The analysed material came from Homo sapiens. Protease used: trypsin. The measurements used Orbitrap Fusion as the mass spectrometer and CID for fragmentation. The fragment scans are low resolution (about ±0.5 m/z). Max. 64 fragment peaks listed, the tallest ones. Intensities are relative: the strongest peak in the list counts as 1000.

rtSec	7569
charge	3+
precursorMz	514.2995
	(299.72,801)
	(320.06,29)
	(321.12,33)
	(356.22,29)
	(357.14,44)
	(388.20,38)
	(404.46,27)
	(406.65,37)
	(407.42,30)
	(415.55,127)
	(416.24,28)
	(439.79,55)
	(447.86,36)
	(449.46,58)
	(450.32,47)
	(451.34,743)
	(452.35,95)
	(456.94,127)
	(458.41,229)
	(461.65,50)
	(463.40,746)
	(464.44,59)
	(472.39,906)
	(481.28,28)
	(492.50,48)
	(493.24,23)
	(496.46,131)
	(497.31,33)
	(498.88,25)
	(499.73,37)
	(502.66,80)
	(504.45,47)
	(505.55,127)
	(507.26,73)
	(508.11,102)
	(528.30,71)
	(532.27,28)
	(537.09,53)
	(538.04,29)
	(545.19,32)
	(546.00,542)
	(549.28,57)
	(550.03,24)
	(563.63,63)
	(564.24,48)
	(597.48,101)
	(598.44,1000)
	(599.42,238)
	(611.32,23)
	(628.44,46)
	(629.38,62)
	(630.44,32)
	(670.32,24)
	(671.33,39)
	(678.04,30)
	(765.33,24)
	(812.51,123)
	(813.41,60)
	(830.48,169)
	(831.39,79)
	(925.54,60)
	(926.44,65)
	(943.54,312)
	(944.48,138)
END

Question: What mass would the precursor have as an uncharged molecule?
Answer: The calculation (m/z − 1.00728) × 3 returns 1539.877 Da.

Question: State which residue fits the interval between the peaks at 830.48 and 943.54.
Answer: It works out to 113.06, which fits leucine or isoleucine (L/I) (residue mass 113.08).

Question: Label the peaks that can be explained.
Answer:
451.34 → y1
598.44 → y2
299.72 → y2++
456.94 → y5++
628.44 → y8++
678.04 → y9++
528.30 → b5
629.38 → b6
830.48 → b8
943.54 → b9
472.39 → b9++
546.00 → b10++
812.51 → b8-H2O
925.54 → b9-H2O
463.40 → b9-H2O++
452.35 → y1 isotope
599.42 → y2 isotope
630.44 → b6 isotope
831.39 → b8 isotope
944.48 → b9 isotope

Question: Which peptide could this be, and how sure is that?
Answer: VSVELTNSLFK[TMTpro]
Confidence: confident, 99%

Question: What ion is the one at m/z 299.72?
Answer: At m/z 299.72: y2++, corresponding to the last 2 residues (FK), charge 2+.